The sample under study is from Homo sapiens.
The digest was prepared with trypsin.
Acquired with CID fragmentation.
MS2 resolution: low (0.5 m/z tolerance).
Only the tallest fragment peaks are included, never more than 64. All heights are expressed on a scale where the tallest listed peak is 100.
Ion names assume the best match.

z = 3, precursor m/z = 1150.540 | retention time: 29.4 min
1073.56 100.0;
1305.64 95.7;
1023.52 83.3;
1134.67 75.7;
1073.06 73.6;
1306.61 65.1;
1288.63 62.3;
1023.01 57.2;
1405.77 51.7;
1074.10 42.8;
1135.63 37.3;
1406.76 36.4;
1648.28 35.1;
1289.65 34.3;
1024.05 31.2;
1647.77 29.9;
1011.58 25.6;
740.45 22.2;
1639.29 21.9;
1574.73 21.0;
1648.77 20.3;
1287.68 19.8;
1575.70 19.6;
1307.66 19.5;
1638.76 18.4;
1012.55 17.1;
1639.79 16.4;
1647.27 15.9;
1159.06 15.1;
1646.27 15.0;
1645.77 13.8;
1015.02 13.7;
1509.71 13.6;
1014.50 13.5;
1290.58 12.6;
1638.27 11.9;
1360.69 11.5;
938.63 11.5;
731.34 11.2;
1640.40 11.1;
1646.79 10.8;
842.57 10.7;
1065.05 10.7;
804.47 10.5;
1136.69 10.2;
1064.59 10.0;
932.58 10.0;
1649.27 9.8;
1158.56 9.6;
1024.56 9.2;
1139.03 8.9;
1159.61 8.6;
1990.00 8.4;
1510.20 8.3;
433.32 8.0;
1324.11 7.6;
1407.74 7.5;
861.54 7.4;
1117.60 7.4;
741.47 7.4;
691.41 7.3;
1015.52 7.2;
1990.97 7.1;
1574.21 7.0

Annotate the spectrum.
m/z 731.34: y6
m/z 1305.64: y12
m/z 1574.73: y15 +PGD
m/z 1023.01: y19^2
m/z 1158.56: y22^2 +GVD
m/z 691.41: b4
m/z 804.47: b5 +L
m/z 861.54: b6 +G
m/z 932.58: b7 +A
m/z 1134.67: b9 +SD
m/z 1405.77: b12 +GVD
m/z 938.63: b16^2
m/z 1073.06: b19^2 +PGD
m/z 1574.21: b29^2
m/z 1638.27: b30^2 +E
m/z 842.57: y7-17
m/z 1288.63: y12-17
m/z 1117.60: b9-17
m/z 433.32: y3 or b1
m/z 1135.63: b9+i
m/z 1289.65: y12-17+i
m/z 1306.61: y12+i
m/z 1406.76: b12+i
m/z 1575.70: y15+i

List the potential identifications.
{"(tmtpro)-QGNSLGASDGVDNTVRPGDQGSSSQPNSEER": "almost certain, 99%"}

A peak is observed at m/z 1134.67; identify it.
The identity of the m/z 1134.67 peak is b9: the first 9 residues (QGNSLGASD), charge 1+.

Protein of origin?
Holliday junction recognition protein (HJURP, Q8NCD3), residues 694 to 724.